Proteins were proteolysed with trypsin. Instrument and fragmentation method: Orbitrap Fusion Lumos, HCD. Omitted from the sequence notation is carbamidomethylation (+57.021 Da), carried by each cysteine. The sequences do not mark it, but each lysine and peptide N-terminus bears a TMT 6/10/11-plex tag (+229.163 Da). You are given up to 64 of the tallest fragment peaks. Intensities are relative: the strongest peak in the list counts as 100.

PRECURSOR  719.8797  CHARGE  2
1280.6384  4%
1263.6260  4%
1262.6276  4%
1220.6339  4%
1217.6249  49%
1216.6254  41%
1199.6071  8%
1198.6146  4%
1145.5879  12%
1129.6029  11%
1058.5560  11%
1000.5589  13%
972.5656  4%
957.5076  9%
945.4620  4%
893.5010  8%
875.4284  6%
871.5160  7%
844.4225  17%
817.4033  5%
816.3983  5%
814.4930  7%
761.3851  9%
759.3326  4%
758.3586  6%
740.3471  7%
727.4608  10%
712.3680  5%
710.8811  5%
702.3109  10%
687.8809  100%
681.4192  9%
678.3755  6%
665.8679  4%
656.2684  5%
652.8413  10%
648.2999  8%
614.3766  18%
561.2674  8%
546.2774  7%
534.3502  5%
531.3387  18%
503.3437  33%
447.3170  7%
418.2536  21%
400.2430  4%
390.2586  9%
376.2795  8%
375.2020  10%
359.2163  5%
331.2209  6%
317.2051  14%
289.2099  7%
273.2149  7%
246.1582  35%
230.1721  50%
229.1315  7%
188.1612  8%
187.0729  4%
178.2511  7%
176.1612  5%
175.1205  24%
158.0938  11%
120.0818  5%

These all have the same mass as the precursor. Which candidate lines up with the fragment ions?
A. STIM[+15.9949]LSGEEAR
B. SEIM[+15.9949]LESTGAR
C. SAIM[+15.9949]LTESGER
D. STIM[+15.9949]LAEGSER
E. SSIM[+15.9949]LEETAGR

Answer: A (STIM[+15.9949]LSGEEAR). Count of matched b and y ions: 10 for A, 3 for B, 2 for C, 7 for D and 2 for E.

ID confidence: 99%
Annotated peaks: 687.8809 (p-CH4SO^2), 230.1721 (whole tag), 246.1582 (y_2), 503.3437 (a_3), 175.1205 (y_1), 418.2536 (b_2), 614.3766 (b_4-CH4SO), 531.3387 (b_3), 844.4225 (y_8-CH4SO), 317.2051 (b_1), 1000.5589 (b_8-CH4SO), 158.0938 (y_1-NH3), 1129.6029 (b_9-CH4SO), 1058.5560 (y_10-CH4SO), 727.4608 (b_5-CH4SO), 375.2020 (y_3), 957.5076 (y_9-CH4SO), 390.2586 (a_2), 761.3851 (y_7), 561.2674 (y_5), 648.2999 (y_6), 289.2099 (a_1), 229.1315 (y_2-NH3), 871.5160 (b_7-CH4SO), 814.4930 (b_6-CH4SO), 678.3755 (b_4), 710.8811 (p-H2O^2), 400.2430 (b_2-H2O)